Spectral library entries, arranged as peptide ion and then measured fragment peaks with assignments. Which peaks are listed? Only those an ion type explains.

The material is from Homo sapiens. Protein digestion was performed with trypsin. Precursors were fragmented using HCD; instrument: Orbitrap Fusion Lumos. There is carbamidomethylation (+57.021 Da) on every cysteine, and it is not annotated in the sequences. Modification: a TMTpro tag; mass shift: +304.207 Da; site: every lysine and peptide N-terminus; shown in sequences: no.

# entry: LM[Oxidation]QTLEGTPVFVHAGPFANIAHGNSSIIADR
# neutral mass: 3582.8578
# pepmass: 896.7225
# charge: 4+
#	peak_mz	rel_int %	annotation
1	110.071	48	imm. H
2	120.081	7	imm. F
3	169.133	23	int(PV-CO)
4	175.119	37	y1
5	197.128	10	int(PV)
6	209.103	14	int(HA)
7	237.134	6	int(VH)
8	344.197	19	int(PVF)
9	361.183	12	y3
10	384.202	7	int(FVH)
11	418.299	25	b1
12	443.265	7	int(PVFV)
13	474.267	7	y4
14	501.336	5	b2-CH4SO
15	535.273	42	y10^2
16	565.335	24	b2
17	570.791	9	y11^2
18	580.323	11	int(PVFVH)
19	629.395	7	b3-CH4SO
20	649.997	19	y19^3
21	651.361	11	int(PVFVHA)
22	674.382	9	y6
23	693.393	18	b3
24	730.441	12	b4-CH4SO
25	761.415	10	y7
26	776.429	13	b4-H2O
27	794.440	35	b4
28	797.416	12	y23^3
29	797.751	25	y23^3 13C
30	841.934	21	y16^2
31	843.525	12	b5-CH4SO
32	861.934	8	y17-NH3^2
33	870.444	42	y17^2
34	875.458	22	y8
35	887.478	8	b13^2
36	887.982	10	b13^2 13C
37	905.963	41	y18^2
38	907.524	29	b5
39	932.479	100	y9
40	965.485	6	y19-H2O^2
41	965.984	10	y19-NH3^2
42	972.568	14	b6-CH4SO
43	974.492	62	y19^2
44	1024.026	17	y20^2
45	1024.527	26	y20^2 13C
46	1029.590	9	b7-CH4SO
47	1036.567	24	b6
48	1069.537	71	y10
49	1093.586	14	b7
50	1097.559	19	y21^2
51	1130.636	23	b8-CH4SO
52	1140.574	53	y11
53	1166.109	14	b19^2
54	1176.626	11	b8-H2O
55	1194.634	52	b8
56	1253.657	11	y12
57	1367.700	12	y13
58	1390.757	5	b10
59	1438.736	6	y14
60	1636.893	6	b12
61	1682.859	8	y16
62	1739.876	13	y17
63	1810.909	7	y18
Assignment confidence: near certain, 99%

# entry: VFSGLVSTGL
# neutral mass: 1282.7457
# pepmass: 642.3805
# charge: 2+
#	peak_mz	rel_int %	annotation
1	120.081	9	imm. F
2	189.123	6	y2
3	376.286	7	a1
4	404.282	18	b1
5	551.353	9	b2
6	638.382	12	b3
7	695.404	82	b4
8	780.492	24	a5
9	808.489	100	b5
10	907.558	34	b6
11	976.578	7	b7-H2O
Assignment confidence: near certain, 99%